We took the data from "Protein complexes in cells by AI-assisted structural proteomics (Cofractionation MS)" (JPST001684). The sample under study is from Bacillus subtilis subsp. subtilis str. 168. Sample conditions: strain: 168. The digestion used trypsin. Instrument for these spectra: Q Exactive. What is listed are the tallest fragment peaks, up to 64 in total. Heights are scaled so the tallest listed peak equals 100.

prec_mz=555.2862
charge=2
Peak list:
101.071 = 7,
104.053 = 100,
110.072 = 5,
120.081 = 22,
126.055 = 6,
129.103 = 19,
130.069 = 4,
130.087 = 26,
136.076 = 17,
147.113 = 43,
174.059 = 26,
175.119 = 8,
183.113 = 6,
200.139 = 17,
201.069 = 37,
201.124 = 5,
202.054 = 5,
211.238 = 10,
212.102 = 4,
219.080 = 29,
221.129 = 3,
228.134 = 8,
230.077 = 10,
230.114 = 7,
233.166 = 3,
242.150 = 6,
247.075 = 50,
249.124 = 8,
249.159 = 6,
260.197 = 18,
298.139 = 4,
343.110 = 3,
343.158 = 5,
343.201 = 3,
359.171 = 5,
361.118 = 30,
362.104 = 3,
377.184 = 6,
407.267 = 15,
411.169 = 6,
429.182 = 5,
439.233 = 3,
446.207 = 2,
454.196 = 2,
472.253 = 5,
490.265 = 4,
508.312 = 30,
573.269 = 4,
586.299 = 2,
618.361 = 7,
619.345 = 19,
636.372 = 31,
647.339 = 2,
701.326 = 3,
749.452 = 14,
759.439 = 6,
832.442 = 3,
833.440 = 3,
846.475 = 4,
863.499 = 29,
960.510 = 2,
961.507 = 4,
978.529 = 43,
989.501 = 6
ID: MDNIQTFIK
Match confidence: 0.99
Alternatives: none found
Calculated monoisotopic mass: 1108.5587 Da
Intensity explained: 75%
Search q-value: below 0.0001
From protein: Transcription-repair-coupling factor (mfd, P37474)
Taxon: Bacillus subtilis
Stretches of unproven order: none
Fragment assignments:
- Imm-Q, 101.071
- Imm-M, 104.053
- Imm-F, 120.081
- y1-18, 129.103
- y1-17, 130.087
- y1, 147.113
- NI-28 internal, 200.139
- QT-18 internal, 212.102
- a2, 219.080
- TF-28 internal, 221.129
- NI internal, 228.134
- DN internal, 230.077
- QT internal, 230.114
- IQ internal, 242.150
- b2, 247.075
- TF internal, 249.124
- y2, 260.197
- b3-18, 343.110
- QTF-18 internal, 359.171
- b3, 361.118
- QTF internal, 377.184
- y3, 407.267
- IQTF internal, 490.265
- y4, 508.312
- y5-18, 618.361
- y5-17, 619.345
- y5, 636.372
- y6, 749.452
- y7-17, 846.475
- y7, 863.499
- y8-18, 960.510
- y8-17, 961.507
- y8, 978.529